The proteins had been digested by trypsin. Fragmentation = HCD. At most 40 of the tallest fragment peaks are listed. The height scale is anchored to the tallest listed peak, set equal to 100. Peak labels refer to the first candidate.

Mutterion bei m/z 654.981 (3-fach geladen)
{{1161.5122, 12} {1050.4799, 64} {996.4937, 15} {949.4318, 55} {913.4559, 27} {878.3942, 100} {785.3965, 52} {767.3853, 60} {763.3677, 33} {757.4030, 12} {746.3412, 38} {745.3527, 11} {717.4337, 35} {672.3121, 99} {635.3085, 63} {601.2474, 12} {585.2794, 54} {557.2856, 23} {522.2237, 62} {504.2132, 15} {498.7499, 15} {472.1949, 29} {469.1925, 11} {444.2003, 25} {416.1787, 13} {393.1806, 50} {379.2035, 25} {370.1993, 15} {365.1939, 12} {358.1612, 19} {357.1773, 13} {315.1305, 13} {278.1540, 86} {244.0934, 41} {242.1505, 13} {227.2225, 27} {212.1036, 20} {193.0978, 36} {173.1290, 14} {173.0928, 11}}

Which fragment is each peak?
173.0928 -> TA internal, 193.0978 -> a2, 242.1505 -> IQ internal, 244.0934 -> DQ internal, 278.1540 -> y2, 315.1305 -> ADQ internal, 357.1773 -> DQL internal, 358.1612 -> LED internal, 365.1939 -> NHL internal, 393.1806 -> y3, 416.1787 -> QTAD internal, 444.2003 -> a4, 472.1949 -> b4, 498.7499 -> b9-18^2+, 504.2132 -> y4-18, 522.2237 -> y4, 557.2856 -> a5, 585.2794 -> b5, 635.3085 -> y5, 672.3121 -> b6, 745.3527 -> y6-18, 746.3412 -> y6-17, 757.4030 -> a7, 763.3677 -> y6, 767.3853 -> b7-18, 785.3965 -> b7, 878.3942 -> y7, 913.4559 -> b8, 949.4318 -> y8, 996.4937 -> b9-18, 1050.4799 -> y9, 1161.5122 -> y10-17

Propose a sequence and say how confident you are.
* GYNHLSIQTADQLEDMK (firm, 99%)

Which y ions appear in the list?
y2, y3, y4, y5, y6, y7, y8 and y9.

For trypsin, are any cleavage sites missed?
None present.

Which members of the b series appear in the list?
b4, b5, b6, b7 and b8.